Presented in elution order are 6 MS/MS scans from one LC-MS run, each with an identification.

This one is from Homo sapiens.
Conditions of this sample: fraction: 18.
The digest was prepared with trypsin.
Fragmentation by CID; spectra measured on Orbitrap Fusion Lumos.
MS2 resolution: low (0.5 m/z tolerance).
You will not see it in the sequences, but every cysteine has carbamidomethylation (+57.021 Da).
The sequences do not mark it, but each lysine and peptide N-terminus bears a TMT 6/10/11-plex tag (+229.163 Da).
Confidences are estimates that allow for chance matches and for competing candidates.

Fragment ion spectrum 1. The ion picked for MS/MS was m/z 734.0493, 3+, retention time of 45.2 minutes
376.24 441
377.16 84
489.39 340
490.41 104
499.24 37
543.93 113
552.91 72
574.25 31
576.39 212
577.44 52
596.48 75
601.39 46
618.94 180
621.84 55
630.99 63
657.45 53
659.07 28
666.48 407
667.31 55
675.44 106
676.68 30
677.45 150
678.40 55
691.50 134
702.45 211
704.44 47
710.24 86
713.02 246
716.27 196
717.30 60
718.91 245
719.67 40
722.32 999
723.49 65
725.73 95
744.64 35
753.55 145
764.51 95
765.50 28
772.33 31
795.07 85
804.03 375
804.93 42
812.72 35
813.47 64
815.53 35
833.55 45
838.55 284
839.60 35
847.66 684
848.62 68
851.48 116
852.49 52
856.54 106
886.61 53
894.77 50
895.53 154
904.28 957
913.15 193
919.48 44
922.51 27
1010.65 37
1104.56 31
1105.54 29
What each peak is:
- y1, 376.24
- y2, 489.39
- y3, 576.39
- y4, 677.45
- y5, 764.51
- y6, 851.48
- y7, 922.51
- b10, 1104.56
- b10 2+, 552.91
- b11 2+, 596.48
- b13 2+, 675.44
- b14 2+, 718.91
- b17 2+, 856.54
- b18 2+, 913.15
- y6-H2O, 833.55
- b10-H2O 2+, 543.93
- b13-H2O 2+, 666.48
- b16-H2O 2+, 804.03
- b17-H2O 2+, 847.66
- b18-H2O 2+, 904.28
- b15-H2O 2+ or y14-H2O 2+, 753.55
- y1 13C, 377.16
- y2 13C, 490.41
- y3 13C, 577.44
- y5 13C, 765.50
- y6 13C, 852.49
Proposed peptide: DASSSPASTASSASSTSLK, very high, 99%
Modified residues: only the fixed ones
Calculated monoisotopic mass: 2199.1272 Da

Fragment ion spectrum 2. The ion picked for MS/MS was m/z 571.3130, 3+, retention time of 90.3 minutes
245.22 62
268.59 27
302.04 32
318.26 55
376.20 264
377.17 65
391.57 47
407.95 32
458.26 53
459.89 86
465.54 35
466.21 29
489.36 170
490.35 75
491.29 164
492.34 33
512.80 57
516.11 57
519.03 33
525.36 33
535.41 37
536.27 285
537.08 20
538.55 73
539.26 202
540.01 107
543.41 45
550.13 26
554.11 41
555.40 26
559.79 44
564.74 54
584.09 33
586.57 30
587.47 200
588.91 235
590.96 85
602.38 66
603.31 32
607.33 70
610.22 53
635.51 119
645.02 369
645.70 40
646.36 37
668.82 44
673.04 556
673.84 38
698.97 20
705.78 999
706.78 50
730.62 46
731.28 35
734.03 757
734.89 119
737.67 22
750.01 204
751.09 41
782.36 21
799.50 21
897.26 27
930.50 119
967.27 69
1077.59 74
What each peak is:
- y1, 376.20
- y2, 536.27
- y3, 635.51
- b6, 799.50
- b7, 930.50
- b8, 1077.59
- b8 2+, 539.26
- b9 2+, 588.91
- b10 2+, 668.82
- a3, 543.41
- y1 13C, 377.17
- y2 13C, 537.08
Proposed peptide: LVENGGMFVCK, high, 90%
Modified residues: only the fixed ones
Calculated monoisotopic mass: 1710.9203 Da

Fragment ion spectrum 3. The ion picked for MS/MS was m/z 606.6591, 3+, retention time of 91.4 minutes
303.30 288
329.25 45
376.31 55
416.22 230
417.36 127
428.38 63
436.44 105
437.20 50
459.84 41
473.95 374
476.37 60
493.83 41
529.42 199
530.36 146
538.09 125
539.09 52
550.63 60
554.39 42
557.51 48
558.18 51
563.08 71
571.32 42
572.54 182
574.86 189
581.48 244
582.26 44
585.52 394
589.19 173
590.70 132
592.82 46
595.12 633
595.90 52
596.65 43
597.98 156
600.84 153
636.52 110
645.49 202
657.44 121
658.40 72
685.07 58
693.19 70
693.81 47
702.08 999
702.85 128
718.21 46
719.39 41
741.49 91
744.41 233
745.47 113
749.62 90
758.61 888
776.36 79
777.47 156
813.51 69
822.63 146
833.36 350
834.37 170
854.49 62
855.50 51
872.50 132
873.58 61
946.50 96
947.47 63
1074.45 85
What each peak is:
- y2, 303.30
- y3, 416.22
- y4, 529.42
- y5, 657.44
- y6, 744.41
- y7, 872.50
- b1, 329.25
- b3, 589.19
- b4, 718.21
- b5, 833.36
- b6, 946.50
- b6 2+, 473.95
- b7, 1074.45
- b7 2+, 538.09
- b8 2+, 581.48
- b9 2+, 645.49
- b10 2+, 702.08
- b11 2+, 758.61
- b12 2+, 822.63
- y7-H2O, 854.49
- b3-H2O, 571.32
- b9-H2O 2+, 636.52
- b11-H2O 2+, 749.62
- b12-H2O 2+, 813.51
- precursor-H2O 3+, 600.84
- b5 13C, 834.37
- y7 13C, 873.58
- b6 13C, 947.47
Proposed peptide: VMEEDLQSQLLQR, very high, 99%
Modified residues: only the fixed ones
Calculated monoisotopic mass: 1816.9556 Da

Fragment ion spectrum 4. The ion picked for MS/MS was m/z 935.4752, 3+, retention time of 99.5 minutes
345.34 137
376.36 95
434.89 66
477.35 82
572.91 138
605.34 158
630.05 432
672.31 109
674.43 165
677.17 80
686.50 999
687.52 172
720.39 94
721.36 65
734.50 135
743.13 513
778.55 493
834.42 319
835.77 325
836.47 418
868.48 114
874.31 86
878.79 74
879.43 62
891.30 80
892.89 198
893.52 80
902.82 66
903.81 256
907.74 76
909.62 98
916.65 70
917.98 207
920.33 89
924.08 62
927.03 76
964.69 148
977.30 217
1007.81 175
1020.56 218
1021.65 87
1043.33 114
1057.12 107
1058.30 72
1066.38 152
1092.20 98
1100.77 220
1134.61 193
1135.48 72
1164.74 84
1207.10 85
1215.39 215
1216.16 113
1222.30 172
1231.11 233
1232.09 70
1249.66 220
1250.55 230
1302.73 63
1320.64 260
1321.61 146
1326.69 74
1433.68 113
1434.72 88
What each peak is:
- y1, 376.36
- y2, 477.35
- y3, 605.34
- y4, 720.39
- y5, 834.42
- y7, 1020.56
- y8, 1134.61
- y9, 1249.66
- y10, 1320.64
- y11, 1433.68
- y17 2+, 1066.38
- y20 2+, 1231.11
- b1, 345.34
- b4, 674.43
- b6, 868.48
- b6 2+, 434.89
- b8 2+, 572.91
- b9 2+, 630.05
- b10 2+, 686.50
- b11 2+, 743.13
- b12 2+, 778.55
- b13 2+, 835.77
- b14 2+, 892.89
- b17 2+, 1043.33
- b18 2+, 1100.77
- b19 2+, 1164.74
- b20 2+, 1215.39
- y10-H2O, 1302.73
- y17-H2O 2+, 1057.12
- y7 13C, 1021.65
- y8 13C, 1135.48
- y10 13C, 1321.61
- y11 13C, 1434.72
Proposed peptide: DLTDGHFENILADNSVNDQTK, very high, 99%
Modified residues: only the fixed ones
Calculated monoisotopic mass: 2803.4030 Da

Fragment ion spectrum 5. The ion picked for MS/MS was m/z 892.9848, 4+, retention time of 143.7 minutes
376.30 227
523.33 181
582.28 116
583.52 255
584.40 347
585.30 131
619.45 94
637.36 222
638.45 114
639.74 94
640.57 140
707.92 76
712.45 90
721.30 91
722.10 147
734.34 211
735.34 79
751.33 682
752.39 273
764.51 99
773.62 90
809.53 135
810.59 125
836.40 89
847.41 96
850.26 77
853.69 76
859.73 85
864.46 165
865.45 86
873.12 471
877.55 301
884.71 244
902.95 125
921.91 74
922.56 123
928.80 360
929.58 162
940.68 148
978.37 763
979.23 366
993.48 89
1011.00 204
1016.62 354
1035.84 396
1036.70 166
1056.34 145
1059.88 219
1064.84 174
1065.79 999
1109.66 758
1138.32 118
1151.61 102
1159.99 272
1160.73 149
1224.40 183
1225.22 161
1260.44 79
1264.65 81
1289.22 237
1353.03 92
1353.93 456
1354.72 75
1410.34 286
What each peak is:
- y1, 376.30
- y2, 523.33
- y3, 637.36
- y4, 751.33
- y5, 864.46
- y6, 993.48
- y14 2+, 1064.84
- y15 3+, 764.51
- y17 2+, 1260.44
- b4, 584.40
- b6, 809.53
- b7, 922.56
- b9 2+, 583.52
- b13 2+, 928.80
- b14 2+, 978.37
- b15 2+, 1035.84
- b17 2+, 1159.99
- b18 2+, 1224.40
- y4-NH3, 734.34
- b4 13C, 585.30
- y3 13C, 638.45
- y4-NH3 13C, 735.34
- y4 13C, 752.39
- y5 13C, 865.45
Proposed peptide: LGLAPQIQDLYGKVDFTEEEINNM[Oxidation]K, very high, 99%
Modified residues: oxidation on M24
Calculated monoisotopic mass: 3567.9103 Da

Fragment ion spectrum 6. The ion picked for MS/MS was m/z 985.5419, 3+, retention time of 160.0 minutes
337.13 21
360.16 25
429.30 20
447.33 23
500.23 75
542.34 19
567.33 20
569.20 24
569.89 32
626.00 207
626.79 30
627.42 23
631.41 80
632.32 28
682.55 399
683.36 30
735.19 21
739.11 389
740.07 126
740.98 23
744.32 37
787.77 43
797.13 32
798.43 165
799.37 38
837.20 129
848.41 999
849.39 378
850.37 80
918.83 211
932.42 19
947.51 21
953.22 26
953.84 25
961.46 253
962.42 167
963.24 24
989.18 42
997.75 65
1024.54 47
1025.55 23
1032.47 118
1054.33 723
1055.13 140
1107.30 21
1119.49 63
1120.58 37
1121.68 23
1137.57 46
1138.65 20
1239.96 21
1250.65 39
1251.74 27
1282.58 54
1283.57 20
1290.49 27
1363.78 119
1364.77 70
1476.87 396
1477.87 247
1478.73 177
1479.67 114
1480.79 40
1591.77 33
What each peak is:
- y7, 848.41
- y8, 961.46
- y9, 1032.47
- y10, 1119.49
- y11, 1282.58
- y14, 1591.77
- b6, 798.43
- b8, 1024.54
- b9, 1137.57
- b10, 1250.65
- b10 2+, 626.00
- b11, 1363.78
- b12, 1476.87
- b12 2+, 739.11
- b14 2+, 837.20
- b15 2+, 918.83
- b17 2+, 997.75
- b18 2+, 1054.33
- b16-H2O 2+, 953.22
- b11 2+ or y12-H2O 2+, 682.55
- b6 13C, 799.37
- y7 13C, 849.39
- y8 13C, 962.42
- b8 13C, 1025.55
- y10 13C, 1120.58
- b9 13C, 1138.65
- b10 13C, 1251.74
- y11 13C, 1283.57
- b11 13C, 1364.77
- b12 13C, 1477.87
Proposed peptide: SLGPDVPELIILPVYSALPSEMQTR, high, 90%
Modified residues: only the fixed ones
Calculated monoisotopic mass: 2953.6037 Da